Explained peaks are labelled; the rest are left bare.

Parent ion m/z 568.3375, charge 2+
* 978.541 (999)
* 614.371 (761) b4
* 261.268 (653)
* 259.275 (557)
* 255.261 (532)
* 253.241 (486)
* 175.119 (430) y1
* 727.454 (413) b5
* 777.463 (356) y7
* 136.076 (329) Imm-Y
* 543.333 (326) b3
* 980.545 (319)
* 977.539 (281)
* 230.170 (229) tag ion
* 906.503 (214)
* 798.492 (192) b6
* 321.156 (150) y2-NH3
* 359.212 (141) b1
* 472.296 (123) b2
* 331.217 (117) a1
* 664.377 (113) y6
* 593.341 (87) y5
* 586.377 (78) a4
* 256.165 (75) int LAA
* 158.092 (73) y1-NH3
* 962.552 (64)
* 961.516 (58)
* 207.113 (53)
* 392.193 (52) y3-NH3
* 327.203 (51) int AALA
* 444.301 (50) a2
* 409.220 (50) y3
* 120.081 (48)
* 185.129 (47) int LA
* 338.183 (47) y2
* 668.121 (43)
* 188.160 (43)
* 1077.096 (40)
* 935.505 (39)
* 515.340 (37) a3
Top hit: (+229.16)-ELAALAYR
Estimated confidence: 0.99
Mods: a TMT 6/10/11-plex tag on the N-terminus
Monoisotopic mass: 1134.6600 Da
Matched intensity: 49%
Order taken from the database: none

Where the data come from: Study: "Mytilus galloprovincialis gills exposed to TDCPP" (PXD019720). The biological material was derived from Mytilus galloprovincialis. The protein sample was treated with trypsin for digestion. Data acquired on LTQ Orbitrap Elite.